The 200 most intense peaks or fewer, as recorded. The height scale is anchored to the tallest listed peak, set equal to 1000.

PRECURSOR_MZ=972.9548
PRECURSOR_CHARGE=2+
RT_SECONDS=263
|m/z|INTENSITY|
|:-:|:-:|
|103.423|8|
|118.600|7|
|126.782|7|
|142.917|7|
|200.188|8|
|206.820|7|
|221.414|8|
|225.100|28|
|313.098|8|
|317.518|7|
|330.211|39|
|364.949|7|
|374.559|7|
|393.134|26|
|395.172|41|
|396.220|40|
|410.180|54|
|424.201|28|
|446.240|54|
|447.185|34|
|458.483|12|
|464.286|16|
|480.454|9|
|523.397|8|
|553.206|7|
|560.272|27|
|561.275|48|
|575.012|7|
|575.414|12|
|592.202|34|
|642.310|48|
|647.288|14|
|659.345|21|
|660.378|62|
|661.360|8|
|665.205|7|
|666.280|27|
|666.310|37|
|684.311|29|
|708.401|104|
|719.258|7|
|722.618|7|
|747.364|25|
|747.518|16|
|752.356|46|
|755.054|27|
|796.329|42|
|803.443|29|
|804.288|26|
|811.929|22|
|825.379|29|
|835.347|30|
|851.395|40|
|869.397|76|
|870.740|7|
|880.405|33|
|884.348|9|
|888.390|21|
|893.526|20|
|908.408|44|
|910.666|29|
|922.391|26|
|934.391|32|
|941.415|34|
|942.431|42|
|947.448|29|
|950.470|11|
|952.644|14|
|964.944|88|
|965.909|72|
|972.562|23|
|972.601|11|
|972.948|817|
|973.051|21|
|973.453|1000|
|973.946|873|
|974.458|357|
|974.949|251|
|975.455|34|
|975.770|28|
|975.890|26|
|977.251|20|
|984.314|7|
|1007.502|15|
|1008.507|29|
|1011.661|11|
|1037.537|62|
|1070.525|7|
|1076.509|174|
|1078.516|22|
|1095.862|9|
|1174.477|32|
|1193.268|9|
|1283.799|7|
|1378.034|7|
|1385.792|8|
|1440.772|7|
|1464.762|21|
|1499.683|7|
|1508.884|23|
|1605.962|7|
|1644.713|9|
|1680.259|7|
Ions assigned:
y4	446.240
y6	560.272
y7	659.345
y9	950.470
y10	1007.502
y11	1076.509
y17^2	880.405
b4	410.180
b8	869.397
b15	1499.683
y7-17	642.310
b7-17	666.280
b8-18	851.395
b13-18^2	684.311
p^2	972.948
p^2 iso1	973.453
p^2 iso2	973.946
Best candidate: NAHSATTWS(-h2o)GQYVGGAEAR 30%

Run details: Sample from Acetivibrio thermocellus DSM 2360. The sample: strain: DSM 2360; material: secretome; medium: MTC medium with cellobiose; treatment: vehicle (DMSO). Proteins were subjected to digestion with trypsin. These spectra were measured on timsTOF HT.